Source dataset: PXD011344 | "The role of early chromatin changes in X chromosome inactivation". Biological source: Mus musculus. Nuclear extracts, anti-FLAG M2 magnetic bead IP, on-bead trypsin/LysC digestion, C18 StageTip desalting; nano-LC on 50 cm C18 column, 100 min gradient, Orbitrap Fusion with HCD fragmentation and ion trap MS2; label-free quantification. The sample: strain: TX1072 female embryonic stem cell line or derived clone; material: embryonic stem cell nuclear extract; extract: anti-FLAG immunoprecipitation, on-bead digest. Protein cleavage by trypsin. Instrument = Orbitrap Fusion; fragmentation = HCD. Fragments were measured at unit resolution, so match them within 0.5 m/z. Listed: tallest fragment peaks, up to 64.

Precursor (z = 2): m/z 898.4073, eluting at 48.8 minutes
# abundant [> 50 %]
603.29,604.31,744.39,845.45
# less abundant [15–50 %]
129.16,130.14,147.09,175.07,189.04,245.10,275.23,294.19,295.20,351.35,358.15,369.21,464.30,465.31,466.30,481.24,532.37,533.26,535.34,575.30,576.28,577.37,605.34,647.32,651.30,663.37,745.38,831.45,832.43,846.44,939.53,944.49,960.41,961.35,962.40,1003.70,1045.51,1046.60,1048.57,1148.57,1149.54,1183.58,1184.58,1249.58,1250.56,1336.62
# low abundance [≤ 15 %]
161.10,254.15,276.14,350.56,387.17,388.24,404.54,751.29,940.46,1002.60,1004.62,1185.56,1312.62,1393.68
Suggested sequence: GMVDGSTCTVTPNPNFR
Match confidence: confident, 99%
Modifications: none
Calculated monoisotopic mass: 1794.8029 Da
Precursor error: -1.6 ppm
Backbone bonds with an ion: 12 of 16
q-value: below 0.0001
Protein match: Midasin (Mdn1, A2ANY6)
Species: Mus musculus
Neutral mass: 1794.800 Da
Residues whose order the peaks leave open: G1-M2, V3-D4, P14-F16
Peak assignments:
161.10 → a2
175.07 → y1
189.04 → b2
533.26 → y4
647.32 → y5
744.39 → y6
745.38 → y6 13C
751.29 → b8
845.45 → y7
846.44 → y7 13C
944.49 → y8
1045.51 → y9
1046.60 → y9 13C
1148.57 → y10
1249.58 → y11
1250.56 → y11 13C
1336.62 → y12
1393.68 → y13